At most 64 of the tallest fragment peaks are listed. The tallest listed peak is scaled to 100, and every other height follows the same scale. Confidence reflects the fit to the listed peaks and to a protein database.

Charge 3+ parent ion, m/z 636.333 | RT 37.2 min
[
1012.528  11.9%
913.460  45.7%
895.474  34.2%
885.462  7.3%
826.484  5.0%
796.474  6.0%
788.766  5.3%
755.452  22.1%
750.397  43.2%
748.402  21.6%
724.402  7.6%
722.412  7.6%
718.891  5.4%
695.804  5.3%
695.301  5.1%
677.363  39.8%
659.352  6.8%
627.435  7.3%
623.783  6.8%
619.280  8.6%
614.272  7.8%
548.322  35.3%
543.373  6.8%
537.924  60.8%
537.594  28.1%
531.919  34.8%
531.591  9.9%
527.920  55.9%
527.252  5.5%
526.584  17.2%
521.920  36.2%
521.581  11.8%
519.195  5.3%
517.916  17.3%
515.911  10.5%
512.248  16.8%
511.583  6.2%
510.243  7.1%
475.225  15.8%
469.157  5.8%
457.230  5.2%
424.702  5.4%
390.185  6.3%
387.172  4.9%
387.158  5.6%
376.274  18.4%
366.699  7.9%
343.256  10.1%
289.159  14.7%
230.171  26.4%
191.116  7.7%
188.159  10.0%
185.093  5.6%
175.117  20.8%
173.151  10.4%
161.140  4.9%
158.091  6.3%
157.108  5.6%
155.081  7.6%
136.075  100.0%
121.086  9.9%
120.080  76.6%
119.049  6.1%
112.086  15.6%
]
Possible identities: {"[+229.1629]-VYGSNYVFAEGDK[+229.1629]": 0.99}
Chemical formula: C82[13C]8H133N17[15N]2O26; Calculated mass: 1905.9878 Da; Share of listed intensity explained: 43%; Cleavages seen: 7 of 12; Precursor neutral mass: 1905.977 Da; Termini: one end was not made by the enzyme
Peaks accounted for:
376.274,y1
548.322,y3
677.363,y4
748.402,y5
895.474,y6
750.397,b5
913.460,b6
1012.528,b7
659.352,y4-H2O
885.462,a6
120.080,immonium F
136.075,immonium Y
230.171,intact tag

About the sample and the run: The sample: organism: Haematococcus pluvialis; material: extracellular vesicles from culture medium; treatment: high light (350 µmol/m2/s) and sodium acetate (45 mM) stress; extract: exosome protein extraction kit, tryptic peptides; method: TMT labelling, HPLC fractionation, LC-MS/MS. The protein sample was treated with trypsin for digestion.